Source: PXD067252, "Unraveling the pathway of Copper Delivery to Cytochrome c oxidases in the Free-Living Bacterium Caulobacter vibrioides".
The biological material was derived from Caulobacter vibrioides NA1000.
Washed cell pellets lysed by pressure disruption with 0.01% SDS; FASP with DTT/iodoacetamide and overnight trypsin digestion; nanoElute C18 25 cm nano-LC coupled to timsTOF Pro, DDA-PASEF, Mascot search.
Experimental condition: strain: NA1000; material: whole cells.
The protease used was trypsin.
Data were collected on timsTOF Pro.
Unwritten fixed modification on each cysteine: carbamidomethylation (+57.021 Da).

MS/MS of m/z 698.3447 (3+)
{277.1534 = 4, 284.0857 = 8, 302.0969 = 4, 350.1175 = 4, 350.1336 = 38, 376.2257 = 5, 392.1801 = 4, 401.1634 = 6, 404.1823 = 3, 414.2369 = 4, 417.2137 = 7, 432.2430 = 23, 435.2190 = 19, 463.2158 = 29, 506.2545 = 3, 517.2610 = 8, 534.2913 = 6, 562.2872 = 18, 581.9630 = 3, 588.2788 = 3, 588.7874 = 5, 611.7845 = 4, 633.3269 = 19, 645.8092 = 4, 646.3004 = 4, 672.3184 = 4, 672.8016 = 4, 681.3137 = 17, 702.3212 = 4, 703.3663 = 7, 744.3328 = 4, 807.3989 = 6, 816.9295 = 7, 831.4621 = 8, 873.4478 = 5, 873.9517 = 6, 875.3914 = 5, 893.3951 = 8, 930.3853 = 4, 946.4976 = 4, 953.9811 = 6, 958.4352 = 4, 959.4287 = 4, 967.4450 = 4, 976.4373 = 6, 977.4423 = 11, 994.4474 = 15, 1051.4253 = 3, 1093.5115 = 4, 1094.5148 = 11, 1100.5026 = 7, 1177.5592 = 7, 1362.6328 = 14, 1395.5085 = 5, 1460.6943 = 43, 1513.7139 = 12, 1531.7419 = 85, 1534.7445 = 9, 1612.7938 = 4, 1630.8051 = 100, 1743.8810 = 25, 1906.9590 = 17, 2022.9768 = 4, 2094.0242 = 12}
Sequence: ADYLVAVADNDDKRDPTSK (0.99)
Formula: C88H141N25O34 | Precursor error: +2.4 ppm | Share of listed intensity explained: 68% | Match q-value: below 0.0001 | Protein match: Carboxymethylenebutenolidase (CCNA_02443, A0A0H3C9S8) | Measured neutral mass: 2092.012 Da | Order taken from the database: A1-D2, N10-D11, R14-D15, P16-K19
Explained peaks: 1630.81 -> y15 | 1531.74 -> y14 | 1460.69 -> y13 | 350.13 -> b3 | 463.22 -> b4 | 1743.88 -> y16 | 432.24 -> y4 | 633.33 -> b6 | 562.29 -> b5 | 1906.96 -> y17 | 681.31 -> y12(2+) | 1513.71 -> y14-H2O | 831.46 -> y7 | 703.37 -> y6 | 807.40 -> y15-NH3(2+) | 953.98 -> y17(2+) | 534.29 -> a5 | 401.16 -> internal DPTS | 672.32 -> y12-H2O(2+) | 414.24 -> y4-H2O | 1612.79 -> y15-H2O | 946.50 -> y8 | 277.15 -> internal YL | 645.81 -> y11(2+) | 672.80 -> y12-NH3(2+) | 392.18 -> internal DYL | 588.28 -> y10(2+) | 581.96 -> y16(3+)